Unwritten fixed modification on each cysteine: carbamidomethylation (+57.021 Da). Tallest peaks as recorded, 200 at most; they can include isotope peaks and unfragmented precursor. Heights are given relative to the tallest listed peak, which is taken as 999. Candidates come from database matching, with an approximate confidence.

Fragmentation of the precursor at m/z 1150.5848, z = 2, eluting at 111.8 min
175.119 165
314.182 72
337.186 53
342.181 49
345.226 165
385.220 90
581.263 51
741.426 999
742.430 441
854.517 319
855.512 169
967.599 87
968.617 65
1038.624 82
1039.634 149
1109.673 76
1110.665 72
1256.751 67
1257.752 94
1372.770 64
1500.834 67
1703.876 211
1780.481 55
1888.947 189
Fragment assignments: 741.426: y7; 742.430: y7 isotope; 854.517: y8; 175.119: y1; 345.226: y3; 1257.752: y12 isotope; 967.599: y9; 1038.624: y10; 1109.673: y11; 314.182: a5; 1500.834: y14; 1256.751: y12; 581.263: b8-NH3; 342.181: b5
Candidate peptides:
#1 GGGGLAGQSDEDFAALLPALDAVR - probable, 90%
Calculated monoisotopic mass: 2299.1444 Da
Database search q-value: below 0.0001
Residues the ladder does not order: G1-L5, A6-D10, E11-D12, P18-D21, A22-V23

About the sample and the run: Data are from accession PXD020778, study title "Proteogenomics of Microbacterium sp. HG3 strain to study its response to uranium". Sample source (organism): Microbacterium sp. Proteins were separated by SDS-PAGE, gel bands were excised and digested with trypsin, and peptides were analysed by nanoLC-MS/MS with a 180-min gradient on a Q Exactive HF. The sample: strain: HG3. Proteolysis was carried out with trypsin. These spectra were measured on Q Exactive HF.